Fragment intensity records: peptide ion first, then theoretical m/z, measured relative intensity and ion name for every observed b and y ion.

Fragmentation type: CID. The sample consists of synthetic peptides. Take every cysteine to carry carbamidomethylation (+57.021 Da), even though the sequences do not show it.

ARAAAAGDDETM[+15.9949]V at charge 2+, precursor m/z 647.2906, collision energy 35
228.146; 4% <b2>
265.122; 23% <y2>
285.161; 2% <b7^2>
299.183; 3% <b3>
366.169; 22% <y3>
370.220; 18% <b4>
400.188; 1% <b9^2>
441.257; 33% <b5>
464.710; 2% <b10^2>
495.212; 4% <y4>
512.294; 50% <b6>
515.233; 14% <b11^2>
569.315; 10% <b7>
588.751; 100% <b12^2>
610.239; 9% <y5>
684.342; 24% <b8>
725.266; 4% <y6>
782.287; 28% <y7>
799.369; 20% <b9>
853.324; 29% <y8>
924.362; 19% <y9>
928.412; 55% <b10>
995.399; 3% <y10>
1029.460; 65% <b11>
1066.436; 8% <y11>
1176.495; 3% <b12>
1222.537; 1% <y12>

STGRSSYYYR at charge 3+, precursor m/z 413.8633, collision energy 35
175.119; 2% <y1>
189.087; 7% <b2>
245.124; 1% <b5^2>
246.108; 1% <b3>
251.126; 3% <y3^2>
332.658; 4% <y4^2>
338.182; 6% <y2>
370.172; 6% <b7^2>
376.174; 4% <y5^2>
402.210; 24% <b4>
419.690; 1% <y6^2>
451.704; 2% <b8^2>
489.242; 3% <b5>
497.741; 2% <y7^2>
501.246; 12% <y3>
526.251; 100% <y8^2>
576.274; 6% <b6>
576.775; 6% <y9^2>
664.309; 3% <y4>
739.337; 1% <b7>
751.341; 1% <y5>
838.373; 1% <y6>
902.400; 1% <b8>

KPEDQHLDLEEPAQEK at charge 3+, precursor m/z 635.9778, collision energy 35
178.102; 1% <b3^2>
202.611; 1% <y3^2>
226.155; 4% <b2>
238.129; 1% <y4^2>
276.155; 4% <y2>
286.656; 3% <y5^2>
351.177; 1% <y6^2>
355.198; 4% <b3>
368.175; 26% <b6^2>
404.214; 3% <y3>
415.698; 2% <y7^2>
470.225; 45% <b4>
472.240; 5% <y8^2>
475.251; 5% <y4>
482.230; 55% <b8^2>
529.754; 4% <y9^2>
538.772; 26% <b9^2>
572.304; 78% <y5>
586.296; 6% <y10^2>
598.283; 9% <b5>
603.293; 27% <b10^2>
654.825; 4% <y11^2>
667.815; 66% <b11^2>
701.346; 42% <y6>
716.341; 3% <b12^2>
718.854; 27% <y12^2>
735.342; 30% <b6>
751.860; 9% <b13^2>
776.368; 9% <y13^2>
815.889; 6% <b14^2>
830.389; 44% <y7>
840.889; 20% <y14^2>
848.426; 7% <b7>
889.416; 100% <y15^2>
943.473; 32% <y8>
963.453; 4% <b8>
1058.500; 52% <y9>
1076.537; 2% <b9>
1171.584; 9% <y10>
1205.580; 1% <b10>
1308.643; 1% <y11>
1334.622; 3% <b11>
1436.702; 1% <y12>
1502.712; 1% <b13>

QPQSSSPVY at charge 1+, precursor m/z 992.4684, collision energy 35
281.150; 1% <y2>
354.177; 15% <b3>
378.202; 100% <y3>
441.209; 6% <b4>
465.234; 84% <y4>
528.241; 13% <b5>
552.266; 17% <y5>
615.273; 82% <b6>
639.298; 14% <y6>
712.326; 4% <b7>
767.357; 60% <y7>
811.394; 90% <b8>
864.410; 16% <y8>

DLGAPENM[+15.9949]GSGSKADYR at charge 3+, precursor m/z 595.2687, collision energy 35
169.595; 1% <y2^2>
175.119; 1% <y1>
227.108; 1% <y3^2>
229.118; 4% <b2>
286.140; 9% <b3>
338.182; 4% <y2>
357.177; 12% <b4>
370.190; 1% <y6^2>
398.701; 1% <y7^2>
453.209; 1% <y3>
454.230; 1% <b5>
470.728; 1% <y9^2>
524.246; 1% <y4>
544.245; 1% <y10^2>
601.267; 1% <y11^2>
630.780; 1% <b13^2>
652.341; 1% <y5>
665.788; 1% <y12^2>
666.298; 1% <b14^2>
697.315; 1% <b7>
714.315; 100% <y13^2>
723.812; 4% <b15^2>
739.373; 1% <y6>
749.833; 3% <y14^2>
778.344; 39% <y15^2>
805.344; 1% <b16^2>
834.886; 1% <y16^2>
844.351; 1% <b8>
883.427; 1% <y8>
901.372; 1% <b9>
940.448; 1% <y9>
988.404; 1% <b10>
1045.426; 1% <b11>
1132.458; 1% <b12>

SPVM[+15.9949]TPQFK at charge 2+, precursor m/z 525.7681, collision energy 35
185.092; 13% <b2>
260.150; 3% <y4^2>
284.160; 24% <b3>
294.181; 19% <y2>
310.674; 1% <y5^2>
384.191; 3% <y6^2>
422.240; 6% <y3>
431.196; 29% <b4>
433.726; 47% <y7^2>
482.252; 90% <y8^2>
519.293; 65% <y4>
532.244; 12% <b5>
620.340; 83% <y5>
629.296; 2% <b6>
757.355; 14% <b7>
767.376; 100% <y6>
866.444; 57% <y7>
904.423; 19% <b8>
963.497; 1% <y8>

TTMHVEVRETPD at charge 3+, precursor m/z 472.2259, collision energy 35
134.045; 1% <y1>
203.103; 7% <b2>
231.098; 24% <y2>
236.105; 1% <b4^2>
285.639; 1% <b5^2>
309.148; 1% <y5^2>
332.145; 2% <y3>
334.143; 1% <b3>
350.160; 2% <b6^2>
358.682; 1% <y6^2>
399.694; 3% <b7^2>
423.204; 2% <y7^2>
472.738; 1% <y8^2>
477.745; 1% <b8^2>
541.267; 2% <y9^2>
542.266; 3% <b9^2>
570.270; 2% <b5>
592.790; 100% <b10^2>
606.788; 67% <y10^2>
617.289; 3% <y5>
641.316; 2% <b11^2>
657.311; 13% <y11^2>
699.313; 1% <b6>
716.357; 3% <y6>
798.381; 1% <b7>
845.400; 2% <y7>
944.468; 1% <y8>
1081.527; 1% <y9>
1083.525; 1% <b9>

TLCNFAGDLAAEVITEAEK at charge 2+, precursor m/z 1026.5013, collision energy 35
347.193; 9% <y3>
375.170; 2% <b3>
476.235; 10% <y4>
489.213; 3% <b4>
495.261; 1% <y9^2>
577.283; 39% <y5>
587.322; 2% <y11^2>
636.281; 16% <b5>
673.346; 6% <y13^2>
690.367; 64% <y6>
707.318; 10% <b6>
764.340; 3% <b7>
782.399; 2% <y15^2>
789.435; 44% <y7>
839.420; 2% <y16^2>
879.367; 13% <b8>
918.478; 53% <y8>
919.435; 73% <y17^2>
989.515; 99% <y9>
992.451; 24% <b9>
1060.552; 86% <y10>
1063.488; 19% <b10>
1134.525; 10% <b11>
1173.636; 34% <y11>
1263.567; 13% <b12>
1288.663; 20% <y12>
1345.685; 100% <y13>
1362.636; 12% <b13>
1416.722; 72% <y14>
1475.720; 14% <b14>
1563.790; 12% <y15>
1576.768; 3% <b15>
1677.833; 14% <y16>
1705.810; 5% <b16>
1776.847; 2% <b17>
1837.864; 2% <y17>
1905.890; 3% <b18>

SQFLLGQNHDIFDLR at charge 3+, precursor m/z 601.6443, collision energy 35
175.119; 1% <y1>
202.119; 1% <y3^2>
216.098; 9% <b2>
288.203; 9% <y2>
332.195; 1% <y5^2>
363.166; 6% <b3>
389.708; 1% <y6^2>
403.230; 1% <y3>
458.238; 1% <y7^2>
476.250; 4% <b4>
513.262; 2% <b9^2>
515.259; 3% <y8^2>
550.298; 2% <y4>
570.775; 3% <b10^2>
579.289; 2% <y9^2>
589.334; 18% <b5>
607.799; 2% <y10^2>
627.317; 2% <b11^2>
646.356; 1% <b6>
663.382; 11% <y5>
664.341; 28% <y11^2>
700.852; 1% <b12^2>
720.883; 19% <y12^2>
758.365; 8% <b13^2>
774.414; 1% <b7>
778.409; 2% <y6>
794.418; 100% <y13^2>
888.457; 1% <b8>
915.468; 1% <y7>
1029.511; 1% <y8>
1140.543; 1% <b10>
1214.591; 1% <y10>

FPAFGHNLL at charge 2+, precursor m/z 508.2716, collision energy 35
245.128; 13% <b2>
245.186; 13% <y2>
277.158; 1% <y5^2>
316.166; 6% <b3>
329.161; 1% <b6^2>
350.692; 1% <y6^2>
359.229; 1% <y3>
386.182; 30% <b7^2>
386.211; 30% <y7^2>
434.737; 50% <y8^2>
442.724; 100% <b8^2>
463.234; 4% <b4>
496.288; 1% <y4>
520.255; 1% <b5>
553.309; 8% <y5>
657.314; 7% <b6>
700.378; 10% <y6>
771.357; 29% <b7>
771.415; 29% <y7>
868.468; 5% <y8>
884.441; 4% <b8>

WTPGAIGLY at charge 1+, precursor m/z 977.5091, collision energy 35
288.134; 1% <b2>
295.165; 1% <y2>
352.187; 1% <y3>
385.187; 1% <b3>
442.208; 1% <b4>
465.271; 2% <y4>
513.246; 1% <b5>
536.308; 1% <y5>
593.329; 1% <y6>
626.330; 9% <b6>
683.351; 4% <b7>
690.382; 100% <y7>
791.430; 1% <y8>
796.435; 20% <b8>

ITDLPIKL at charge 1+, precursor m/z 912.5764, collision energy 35
260.197; 6% <y2>
330.166; 8% <b3>
373.281; 4% <y3>
443.250; 11% <b4>
470.334; 100% <y4>
540.303; 28% <b5>
583.418; 68% <y5>
653.387; 33% <b6>
698.445; 11% <y6>
781.482; 71% <b7>
799.492; 26% <y7>

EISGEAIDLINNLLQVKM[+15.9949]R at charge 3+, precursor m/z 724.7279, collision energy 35
225.628; 2% <y3^2>
243.134; 2% <b2>
275.163; 1% <y4^2>
322.154; 1% <y2>
330.166; 1% <b3>
339.192; 1% <y5^2>
387.187; 1% <b4>
395.734; 2% <y6^2>
450.249; 1% <y3>
452.276; 1% <y7^2>
509.297; 1% <y8^2>
516.230; 1% <b5>
549.318; 1% <y4>
587.267; 1% <b6>
622.861; 9% <y10^2>
677.376; 1% <y5>
679.403; 6% <y11^2>
700.351; 2% <b7>
736.916; 39% <y12^2>
790.460; 1% <y6>
793.458; 47% <y13^2>
815.378; 1% <b8>
828.977; 84% <y14^2>
893.498; 15% <y15^2>
903.544; 1% <y7>
922.009; 23% <y16^2>
928.462; 1% <b9>
965.525; 100% <y17^2>
999.532; 1% <b18^2>
1017.587; 1% <y8>
1022.067; 1% <y18^2>
1041.546; 1% <b10>
1131.630; 1% <y9>
1155.589; 1% <b11>
1244.714; 1% <y10>
1269.632; 1% <b12>
1357.798; 1% <y11>
1382.716; 1% <b13>
1472.825; 1% <y12>
1495.800; 1% <b14>
1623.859; 1% <b15>
1722.927; 1% <b16>

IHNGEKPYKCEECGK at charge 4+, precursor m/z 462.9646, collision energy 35
147.113; 1% <y1>
183.100; 1% <b3^2>
204.134; 2% <y2>
211.611; 1% <b4^2>
227.122; 1% <b6^3>
247.107; 1% <y4^2>
251.150; 17% <b2>
259.473; 1% <b7^3>
276.132; 2% <b5^2>
304.130; 1% <y7^3>
340.180; 3% <b6^2>
358.485; 3% <y8^3>
364.165; 6% <y3>
365.193; 6% <b3>
388.706; 5% <b7^2>
390.835; 29% <y9^3>
391.644; 17% <y6^2>
409.869; 6% <b10^3>
422.215; 5% <b4>
433.534; 10% <y10^3>
455.691; 12% <y7^2>
470.238; 5% <b8^2>
493.208; 6% <y4>
495.555; 15% <y12^3>
495.898; 15% <b12^3>
533.569; 80% <y13^3>
537.223; 17% <y8^2>
549.241; 14% <b13^3>
551.257; 21% <b5>
568.249; 10% <b14^3>
579.256; 100% <y14^3>
585.750; 80% <y9^2>
614.301; 2% <b10^2>
622.250; 9% <y5>
649.797; 5% <y10^2>
679.352; 4% <b6>
742.829; 4% <y12^2>
743.343; 4% <b12^2>
776.405; 1% <b7>
782.281; 4% <y6>
799.851; 4% <y13^2>
823.359; 1% <b13^2>
851.869; 1% <b14^2>
910.376; 1% <y7>
939.468; 1% <b8>
1073.439; 1% <y8>
1170.492; 1% <y9>
1227.594; 1% <b10>